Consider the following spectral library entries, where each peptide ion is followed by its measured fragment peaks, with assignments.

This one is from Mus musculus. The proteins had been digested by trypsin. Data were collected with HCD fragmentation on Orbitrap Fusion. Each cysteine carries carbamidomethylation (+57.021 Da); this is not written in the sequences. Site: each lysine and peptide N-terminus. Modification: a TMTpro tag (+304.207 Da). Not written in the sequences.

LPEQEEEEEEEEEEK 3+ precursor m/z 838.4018
102.055: 22 imm E; 173.494: 35; 173.504: 36; 213.087: 9; 227.103: 8 PE internal; 230.170: 8; 231.098: 11 EE-CO internal; 241.082: 54 EE-H2O internal; 259.093: 58 EE internal; 305.215: 19 cleaved tag
352.115: 14; 355.162: 10 PEQ internal; 370.125: 27 EEE-H2O internal; 386.731: 9; 388.135: 16 EEE internal; 388.289: 8; 390.304: 19 a_1; 417.298: 7; 418.300: 100 b_1; 451.252: 15
451.322: 51 y_1; 467.271: 7; 476.735: 8; 484.206: 8 PEQE internal; 515.774: 8; 562.355: 7 y_2-H2O; 580.364: 43 y_2; 644.396: 28 b_3; 691.395: 10 y_3-H2O; 709.408: 34 y_3
772.454: 26 b_4; 901.497: 31 b_5; 949.482: 7 y_5-H2O; 967.496: 17 y_5; 1030.540: 34 b_6; 1096.532: 8 y_6; 1159.582: 33 b_7; 1225.583: 8 y_7; 1288.623: 11 b_8; 1417.674: 7 b_9
Confidence: 0.99

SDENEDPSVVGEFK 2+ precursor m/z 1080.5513
120.059: 4; 138.055: 4; 153.018: 4; 162.117: 4; 167.791: 5; 167.948: 4; 168.282: 4; 173.498: 100; 182.945: 4; 221.022: 5
230.170: 16; 242.361: 4; 260.768: 4; 292.438: 4; 305.215: 12 cleaved tag; 388.290: 8; 392.248: 9 b_1; 419.449: 5; 451.321: 33 y_1; 453.048: 5
476.749: 5; 476.795: 7; 476.833: 7; 507.275: 20 b_2; 598.392: 24 y_2; 636.321: 12 b_3; 727.432: 10 y_3; 750.364: 10 b_4; 784.455: 49 y_4; 790.114: 6
879.404: 14 b_5; 883.524: 31 y_5; 994.432: 87 b_6; 1160.506: 6 b_8-H2O; 1166.678: 73 y_8; 1178.519: 9 b_8; 1259.572: 8 b_9-H2O; 1277.588: 14 b_9; 1376.655: 10 b_10; 1998.940: 6
Confidence: 0.99